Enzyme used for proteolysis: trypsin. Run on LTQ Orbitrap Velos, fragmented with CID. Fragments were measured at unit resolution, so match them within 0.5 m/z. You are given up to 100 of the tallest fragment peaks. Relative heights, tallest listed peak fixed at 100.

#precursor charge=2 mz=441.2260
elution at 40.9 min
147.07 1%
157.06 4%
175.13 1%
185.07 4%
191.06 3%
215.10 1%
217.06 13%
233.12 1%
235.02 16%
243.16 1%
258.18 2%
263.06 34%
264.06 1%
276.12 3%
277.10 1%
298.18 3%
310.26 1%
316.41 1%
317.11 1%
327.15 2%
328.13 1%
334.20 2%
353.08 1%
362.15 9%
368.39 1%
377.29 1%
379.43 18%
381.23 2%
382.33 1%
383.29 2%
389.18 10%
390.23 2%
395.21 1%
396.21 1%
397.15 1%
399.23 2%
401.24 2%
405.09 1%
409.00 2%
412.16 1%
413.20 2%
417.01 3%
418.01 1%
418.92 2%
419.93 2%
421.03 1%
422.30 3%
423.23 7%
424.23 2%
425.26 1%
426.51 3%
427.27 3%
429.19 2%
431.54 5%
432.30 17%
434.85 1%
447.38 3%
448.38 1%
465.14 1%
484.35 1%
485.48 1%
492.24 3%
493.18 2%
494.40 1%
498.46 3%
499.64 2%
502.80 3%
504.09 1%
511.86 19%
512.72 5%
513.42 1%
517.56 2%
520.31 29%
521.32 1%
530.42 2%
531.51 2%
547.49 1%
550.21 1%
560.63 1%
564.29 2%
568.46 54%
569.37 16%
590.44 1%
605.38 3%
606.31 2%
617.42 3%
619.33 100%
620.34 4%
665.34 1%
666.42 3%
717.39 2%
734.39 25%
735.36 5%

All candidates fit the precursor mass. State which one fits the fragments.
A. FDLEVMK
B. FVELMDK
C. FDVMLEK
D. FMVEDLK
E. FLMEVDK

C

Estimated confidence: 99%
What each peak is: y2 (276.12), y3 (389.18), y4 (520.31), y5 (619.33), y6 (734.39), b2 (263.06), b3 (362.15), b4 (493.18), b5 (606.31), b6 (735.36), a2 (235.02), prec-18(2+) (432.30), y3 13C (390.23), y4 13C (521.32), y5 13C (620.34)